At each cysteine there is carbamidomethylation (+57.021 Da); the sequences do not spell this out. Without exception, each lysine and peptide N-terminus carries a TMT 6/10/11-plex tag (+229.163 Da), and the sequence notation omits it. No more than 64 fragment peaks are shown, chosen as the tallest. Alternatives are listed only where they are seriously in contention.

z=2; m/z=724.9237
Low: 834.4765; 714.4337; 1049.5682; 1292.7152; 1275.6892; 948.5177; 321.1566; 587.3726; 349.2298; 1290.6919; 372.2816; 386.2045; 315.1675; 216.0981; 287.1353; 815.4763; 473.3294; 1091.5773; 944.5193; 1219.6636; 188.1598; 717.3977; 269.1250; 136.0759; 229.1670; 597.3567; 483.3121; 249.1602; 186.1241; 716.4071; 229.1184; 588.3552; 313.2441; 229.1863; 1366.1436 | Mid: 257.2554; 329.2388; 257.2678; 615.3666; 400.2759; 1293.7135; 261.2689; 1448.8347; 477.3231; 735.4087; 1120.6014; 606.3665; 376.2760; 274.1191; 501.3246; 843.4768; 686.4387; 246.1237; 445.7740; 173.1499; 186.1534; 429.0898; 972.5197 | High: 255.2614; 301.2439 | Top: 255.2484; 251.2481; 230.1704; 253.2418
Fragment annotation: 230.17 cleaved tag; 269.13 int ATN-H2O; 287.14 int ATN; 301.24 a1; 315.17 int TNV; 329.24 b1; 372.28 a2; 376.28 y1; 386.20 int ATNV; 400.28 b2; 473.33 a3; 477.32 y2; 483.31 b3-H2O; 501.32 b3; 587.37 a4; 588.36 y3-H2O; 597.36 b4-H2O; 606.37 y3; 615.37 b4; 686.44 a5; 714.43 b5; 716.41 precursor-NH3(2+); 717.40 y4-H2O; 735.41 y4; 834.48 y5; 843.48 b6; 944.52 a7; 948.52 y6; 972.52 b7; 1049.57 y7; 1120.60 y8; 1448.83 precursor
Best candidate: VATNVEETK 0.99
PTMs: only the fixed ones | Elemental formula: C57[13C]8H111N13[15N]2O21 | Theoretical neutral mass: 1447.8288 Da | Mass error: +2.8 ppm | Matched intensity: 42% | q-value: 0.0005 | Source protein: Apolipoprotein A-Ib (A0A3Q2D4Y7) | Residues: 172-180 | Taxon: Cyprinodon variegatus | Observed mass: 1447.833 Da

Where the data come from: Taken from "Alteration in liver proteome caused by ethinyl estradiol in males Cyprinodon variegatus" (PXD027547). Sample: Cyprinodon variegatus. The sample: run type: fraction series; material: liver; sex: male; TMT mix: 5 ethinyl estradiol 100 ng/L pools and 5 solvent control (DMSO) pools; time: 7 days exposure. The sample was digested using trypsin. Instrument for these spectra: LTQ Orbitrap Elite.